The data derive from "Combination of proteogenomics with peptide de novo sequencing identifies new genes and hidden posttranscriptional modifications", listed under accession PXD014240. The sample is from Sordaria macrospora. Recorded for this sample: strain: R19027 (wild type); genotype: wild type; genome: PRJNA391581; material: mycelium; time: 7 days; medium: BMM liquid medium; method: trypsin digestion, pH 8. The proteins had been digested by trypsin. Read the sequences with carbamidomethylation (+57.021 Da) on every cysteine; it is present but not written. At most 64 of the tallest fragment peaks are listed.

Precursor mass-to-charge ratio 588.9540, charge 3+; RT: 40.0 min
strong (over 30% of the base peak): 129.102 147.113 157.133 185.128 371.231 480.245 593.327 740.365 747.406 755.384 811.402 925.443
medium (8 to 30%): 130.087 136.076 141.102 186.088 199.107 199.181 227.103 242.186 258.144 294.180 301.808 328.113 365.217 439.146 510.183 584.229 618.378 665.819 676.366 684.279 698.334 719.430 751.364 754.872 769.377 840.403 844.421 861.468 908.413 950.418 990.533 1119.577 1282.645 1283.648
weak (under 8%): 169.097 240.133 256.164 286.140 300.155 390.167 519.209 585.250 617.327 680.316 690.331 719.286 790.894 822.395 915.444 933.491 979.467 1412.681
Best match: LKEPN[+0.9840]DAANAM[+15.9949]LDAFK [highly likely]
Chemical formula: C76H121N19O27S | Theoretical neutral mass: 1763.8400 Da | Precursor error: +0.1 ppm | Share of listed intensity explained: 53% | Bond coverage: 12 of 15 | From protein: Vesicular-fusion protein SEC17 (SMACR_02395, A0A8S8ZJ07) | Position in protein: 71-86 | Organism: Sordaria macrospora | Observed mass: 1763.840 Da
Fragment matches: y1-H2O at 129.102, y1-NH3 at 130.087, y1 at 147.113, b2 at 242.186, y2 at 294.180, int. LDA at 300.155, int. PN[+0.9840]D at 328.113, y3 at 365.217, b3 at 371.231, y4 at 480.245, int. PN[+0.9840]DAAN at 584.229, y5 at 593.327, y6-CH4SO at 676.366, b6-H2O at 680.316, b6 at 698.334, y6 at 740.365, y7-CH4SO at 747.406, b7-H2O at 751.364, b7 at 769.377, y7 at 811.402, b8-H2O at 822.395, b8 at 840.403, y8-NH3 at 908.413, y8 at 925.443